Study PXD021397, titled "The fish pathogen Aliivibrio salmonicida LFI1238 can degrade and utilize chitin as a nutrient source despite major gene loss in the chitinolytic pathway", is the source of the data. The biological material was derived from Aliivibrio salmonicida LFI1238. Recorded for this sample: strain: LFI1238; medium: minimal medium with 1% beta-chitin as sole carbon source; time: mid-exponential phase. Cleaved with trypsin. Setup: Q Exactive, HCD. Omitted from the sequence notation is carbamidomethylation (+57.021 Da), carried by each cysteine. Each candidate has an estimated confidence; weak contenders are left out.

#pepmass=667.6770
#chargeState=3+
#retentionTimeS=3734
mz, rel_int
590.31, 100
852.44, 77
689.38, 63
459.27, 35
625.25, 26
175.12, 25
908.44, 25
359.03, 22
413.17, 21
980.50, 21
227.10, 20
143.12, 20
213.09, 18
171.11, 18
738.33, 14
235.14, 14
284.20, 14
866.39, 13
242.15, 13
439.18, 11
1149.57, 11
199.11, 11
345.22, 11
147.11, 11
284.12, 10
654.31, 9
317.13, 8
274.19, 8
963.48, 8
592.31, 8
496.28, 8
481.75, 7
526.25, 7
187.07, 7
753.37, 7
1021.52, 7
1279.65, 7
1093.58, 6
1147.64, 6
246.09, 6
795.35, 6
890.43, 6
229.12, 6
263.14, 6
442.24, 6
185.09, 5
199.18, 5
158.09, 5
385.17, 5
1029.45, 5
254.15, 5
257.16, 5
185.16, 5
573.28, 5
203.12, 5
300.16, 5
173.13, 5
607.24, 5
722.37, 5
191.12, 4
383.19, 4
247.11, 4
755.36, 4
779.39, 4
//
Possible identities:
* IGIPDPEGELQYVMNAVR, 0.99
Molecular formula: C88H141N23O28S
Calculated mass: 2000.0037 Da
Backbone bonds with an ion: 14 of 17
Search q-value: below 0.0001
From protein: Uroporphyrinogen decarboxylase (hemE, B6ENB7)
Residues whose order the peaks leave open: I1-G2, P4-D5, P6-E7
Ions assigned:
mz,ion
143.12,a2
158.09,y1-NH3
171.11,b2
175.12,y1
185.09,internal PD-CO
187.07,internal EG
199.11,internal PE-CO
213.09,internal PD
227.10,internal PE
235.14,internal YV-CO
242.15,internal LQ
246.09,internal MN
257.16,y2-NH3
263.14,internal YV
274.19,y2
284.12,internal PEG
284.20,b3
300.16,internal GEL
317.13,internal MNA
345.22,y3
383.19,internal GIPD
413.17,internal PEGE
439.18,internal PDPE
442.24,y4-NH3
459.27,y4
496.28,b5
526.25,internal PEGEL
573.28,y5-NH3
590.31,y5
625.25,internal PDPEGE
654.31,internal PEGELQ
689.38,y6
722.37,b7
753.37,y13^2
779.39,b8
852.44,y7
890.43,b9-H2O
908.44,b9
963.48,y8-NH3
980.50,y8
1021.52,b10
1093.58,y9
1149.57,b11
1279.65,y11